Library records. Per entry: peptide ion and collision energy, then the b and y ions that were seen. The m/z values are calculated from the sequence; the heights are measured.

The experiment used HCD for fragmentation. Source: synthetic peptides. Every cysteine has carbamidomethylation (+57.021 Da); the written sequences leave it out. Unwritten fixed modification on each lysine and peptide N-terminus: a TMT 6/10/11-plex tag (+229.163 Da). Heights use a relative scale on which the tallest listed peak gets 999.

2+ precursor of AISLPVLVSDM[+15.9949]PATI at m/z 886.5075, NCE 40
<peaks>
- 614.407 : 999 = b4+
- 810.529 : 719 = b6+
- 501.323 : 669 = b3+
- 923.613 : 300 = b7+
- 414.291 : 270 = b2+
- 301.207 : 220 = b1+
- 233.150 : 180 = y2+
- 401.239 : 130 = y4+
- 711.460 : 100 = b5+
- 1022.681 : 80 = b8+
- 1224.740 : 70 = b10+
- 132.102 : 20 = y1+
- 304.187 : 20 = y3+
- 1109.713 : 20 = b9+
- 548.275 : 10 = y5+
</peaks>

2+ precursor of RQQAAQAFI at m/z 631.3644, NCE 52
<peaks>
- 357.216 : 999 = b4++
- 514.330 : 905 = b2+
- 386.271 : 702 = b1+
- 392.735 : 675 = b5++
- 784.463 : 513 = b5+
- 456.764 : 486 = b6++
- 713.426 : 391 = b4+
- 642.388 : 297 = b3+
- 132.102 : 270 = y1+
- 279.170 : 257 = y2+
- 912.521 : 148 = b6+
</peaks>

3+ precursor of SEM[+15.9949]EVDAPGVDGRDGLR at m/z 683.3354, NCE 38
<peaks>
- 345.224 : 999 = y3+
- 337.191 : 809 = y6++
- 175.119 : 699 = y1+
- 556.794 : 639 = y11++
- 446.245 : 490 = b2+
- 317.202 : 280 = b1+
- 460.251 : 230 = y4+
- 521.275 : 220 = y10++
- 722.323 : 150 = b4+
- 593.280 : 110 = b3+
- 728.363 : 90 = y14++
- 673.374 : 80 = y6+
- 936.418 : 80 = b6+
- 788.401 : 60 = y7+
- 288.203 : 50 = y2+
- 472.749 : 40 = y9++
- 394.704 : 30 = y7++
- 444.238 : 30 = y8++
- 663.842 : 30 = y13++
- 937.444 : 30 = b16++
- 308.680 : 20 = y5++
- 821.391 : 20 = b5+
- 1041.544 : 20 = y10+
- 1112.581 : 10 = y11+
</peaks>

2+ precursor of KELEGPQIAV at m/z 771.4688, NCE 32
<peaks>
- 620.869 : 999 = b7++
- 677.411 : 529 = b8++
- 712.929 : 390 = b9++
- 508.313 : 70 = b5++
- 556.839 : 50 = b6++
- 958.597 : 40 = b4+
- 1015.619 : 30 = b5+
- 189.123 : 20 = y2+
- 716.471 : 20 = b2+
- 829.555 : 20 = b3+
- 1240.730 : 20 = b7+
- 527.319 : 10 = y5+
- 587.428 : 10 = b1+
</peaks>

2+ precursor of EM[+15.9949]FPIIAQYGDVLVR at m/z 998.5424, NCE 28
<peaks>
- 486.340 : 999 = y4+
- 653.317 : 460 = b3+
- 175.119 : 440 = y1+
- 359.213 : 360 = b1+
- 976.538 : 310 = b6+
- 1343.768 : 280 = y12+
- 506.248 : 240 = b2+
- 1020.547 : 210 = y9+
- 863.453 : 120 = b5+
- 949.510 : 100 = y8+
- 1510.745 : 100 = b11+
- 387.271 : 90 = y3+
- 821.452 : 80 = y7+
- 1047.575 : 80 = b7+
- 1133.631 : 80 = y10+
- 658.388 : 70 = y6+
- 274.187 : 60 = y2+
- 1175.633 : 50 = b8+
- 601.367 : 30 = y5+
- 672.388 : 20 = y12++
- 745.922 : 20 = y13++
- 750.369 : 20 = b4+
- 1246.715 : 20 = y11+
- 1637.872 : 20 = y14+
</peaks>

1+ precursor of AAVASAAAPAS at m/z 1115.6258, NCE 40
<peaks>
- 372.244 : 999 = b2+
- 471.313 : 699 = b3+
- 629.382 : 609 = b5+
- 542.350 : 549 = b4+
- 301.207 : 539 = b1+
- 700.419 : 360 = b6+
- 771.456 : 180 = b7+
- 274.140 : 70 = y3+
- 842.493 : 20 = b8+
- 345.177 : 10 = y4+
</peaks>

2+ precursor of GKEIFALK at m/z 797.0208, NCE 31
<peaks>
- 376.276 : 999 = y1+
- 1217.766 : 599 = b7+
- 1104.682 : 440 = b6+
- 773.492 : 400 = b3+
- 489.360 : 380 = y2+
- 707.465 : 300 = y4+
- 560.397 : 290 = y3+
- 1033.645 : 290 = b5+
- 820.549 : 260 = y5+
- 886.576 : 260 = b4+
- 609.387 : 190 = b7++
- 949.592 : 190 = y6+
- 644.450 : 180 = b2+
- 552.845 : 120 = b6++
- 653.929 : 90 = y7++
- 287.192 : 60 = b1+
- 517.326 : 50 = b5++
</peaks>

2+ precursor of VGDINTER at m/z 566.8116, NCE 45
<peaks>
- 501.287 : 999 = b3+
- 175.119 : 699 = y1+
- 632.336 : 519 = y5+
- 614.371 : 260 = b4+
- 728.414 : 220 = b5+
- 329.239 : 150 = b1+
- 804.385 : 130 = y7+
- 386.260 : 100 = b2+
- 304.162 : 90 = y2+
- 405.209 : 80 = y3+
- 519.252 : 60 = y4+
</peaks>

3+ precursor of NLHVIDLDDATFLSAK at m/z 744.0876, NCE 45
<peaks>
- 297.682 : 999 = b3++
- 457.297 : 979 = b2+
- 594.356 : 869 = b3+
- 534.345 : 490 = y3+
- 344.213 : 420 = b1+
- 461.271 : 420 = b6++
- 347.216 : 350 = b4++
- 376.276 : 310 = y1+
- 447.313 : 250 = y2+
- 693.424 : 210 = b4+
- 647.429 : 180 = y4+
- 403.758 : 60 = b5++
- 632.840 : 60 = b9++
- 794.497 : 60 = y5+
- 921.536 : 60 = b6+
- 575.327 : 50 = b8++
- 806.509 : 40 = b5+
- 895.545 : 20 = y6+
- 517.813 : 10 = b7++
</peaks>

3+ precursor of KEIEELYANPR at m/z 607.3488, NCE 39
<peaks>
- 544.324 : 999 = b5++
- 358.739 : 769 = b2++
- 600.866 : 739 = b6++
- 479.802 : 380 = b4++
- 682.397 : 320 = b7++
- 272.172 : 300 = y2+
- 415.281 : 200 = b3++
- 620.315 : 200 = y5+
- 175.119 : 180 = y1+
- 733.399 : 160 = y6+
- 457.252 : 150 = y4+
- 717.916 : 150 = b8++
- 294.218 : 120 = b1++
- 862.442 : 120 = y7+
- 991.484 : 110 = y8+
- 774.937 : 80 = b9++
- 386.215 : 70 = y3+
- 1104.568 : 70 = y9+
- 823.464 : 60 = b10++
- 1087.640 : 50 = b5+
- 1233.611 : 50 = y10+
- 716.471 : 30 = b2+
- 1200.724 : 30 = b6+
- 958.597 : 10 = b4+
</peaks>

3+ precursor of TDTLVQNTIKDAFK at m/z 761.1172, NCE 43
<peaks>
- 446.245 : 999 = b2+
- 660.377 : 769 = b4+
- 547.292 : 699 = b3+
- 594.381 : 689 = y3+
- 376.276 : 589 = y1+
- 759.445 : 440 = b5+
- 709.408 : 270 = y4+
- 523.344 : 240 = y2+
- 331.218 : 210 = b1+
- 887.504 : 180 = b6+
- 844.485 : 150 = b11++
- 1001.547 : 110 = b7+
- 533.837 : 80 = y5++
- 1066.666 : 70 = y5+
- 1102.594 : 60 = b8+
- 590.379 : 50 = y6++
- 640.903 : 50 = y7++
- 697.924 : 50 = y8++
- 761.953 : 50 = y9++
- 786.972 : 30 = b10++
- 811.488 : 30 = y10++
- 976.067 : 20 = y13++
- 1179.750 : 20 = y6+
- 1215.678 : 20 = b9+
</peaks>

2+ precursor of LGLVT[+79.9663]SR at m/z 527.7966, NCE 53
<peaks>
- 400.276 : 999 = b2+
- 175.119 : 919 = y1+
- 513.360 : 539 = b3+
- 343.254 : 300 = b1+
- 262.151 : 250 = y2+
- 328.162 : 80 = y5++
- 612.428 : 40 = b4+
</peaks>

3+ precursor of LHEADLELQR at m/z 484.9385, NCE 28
<peaks>
- 398.214 : 999 = b5++
- 305.182 : 666 = b3++
- 480.313 : 449 = b2+
- 545.304 : 405 = y4+
- 340.700 : 391 = b4++
- 416.262 : 304 = y3+
- 773.415 : 304 = y6+
- 240.660 : 290 = b2++
- 658.388 : 261 = y5+
- 844.452 : 203 = y7+
- 519.277 : 159 = b7++
- 175.119 : 116 = y1+
- 343.254 : 116 = b1+
- 454.756 : 116 = b6++
- 795.420 : 101 = b5+
- 303.178 : 87 = y2+
- 609.356 : 58 = b3+
- 680.393 : 43 = b4+
- 329.698 : 29 = y5++
- 575.819 : 29 = b8++
- 973.495 : 29 = y8+
- 908.504 : 14 = b6+
</peaks>